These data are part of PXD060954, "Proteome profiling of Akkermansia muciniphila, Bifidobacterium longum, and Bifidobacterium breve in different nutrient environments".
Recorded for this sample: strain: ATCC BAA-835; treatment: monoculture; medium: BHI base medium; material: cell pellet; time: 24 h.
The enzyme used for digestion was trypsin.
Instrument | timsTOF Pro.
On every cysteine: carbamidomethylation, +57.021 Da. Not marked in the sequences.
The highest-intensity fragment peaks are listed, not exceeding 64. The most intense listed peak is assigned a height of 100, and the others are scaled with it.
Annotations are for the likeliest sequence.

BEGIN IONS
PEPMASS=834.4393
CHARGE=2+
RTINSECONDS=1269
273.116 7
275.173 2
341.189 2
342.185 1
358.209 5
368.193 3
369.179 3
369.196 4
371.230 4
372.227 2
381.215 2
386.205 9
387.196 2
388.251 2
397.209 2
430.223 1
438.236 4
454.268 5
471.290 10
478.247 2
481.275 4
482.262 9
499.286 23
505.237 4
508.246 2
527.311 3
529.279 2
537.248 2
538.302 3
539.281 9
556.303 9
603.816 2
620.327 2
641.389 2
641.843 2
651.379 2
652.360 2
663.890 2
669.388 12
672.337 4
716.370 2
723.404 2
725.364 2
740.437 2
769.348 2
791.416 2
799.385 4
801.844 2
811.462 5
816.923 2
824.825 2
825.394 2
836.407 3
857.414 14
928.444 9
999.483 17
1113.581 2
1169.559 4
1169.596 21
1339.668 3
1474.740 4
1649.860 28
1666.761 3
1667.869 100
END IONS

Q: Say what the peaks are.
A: 381.215 y3, 438.236 y4, 672.337 y6, 857.414 y8, 928.444 y9, 999.483 y10, 1169.596 y12, 641.843 y13 2+, 273.116 b3, 386.205 b4, 499.286 b5, 556.303 b6, 669.388 b7, 740.437 b8, 811.462 b9, 368.193 b4-H2O, 369.179 b4-NH3, 481.275 b5-H2O, 482.262 b5-NH3, 538.302 b6-H2O, 539.281 b6-NH3, 651.379 b7-H2O, 652.360 b7-NH3, 723.404 b8-NH3, 358.209 a4, 471.290 a5, 1667.869 parent, 371.230 int GSLI

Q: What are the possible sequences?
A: {"QGSLIGIAAGQSFGSFK": "99%"}

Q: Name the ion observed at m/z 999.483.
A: Ion: y10. m/z: 999.483. Corresponds to the last 10 residues (AAGQSFGSFK), charge 1+.

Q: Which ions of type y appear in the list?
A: y3, y4, y6, y8, y9, y10, y12 and y13.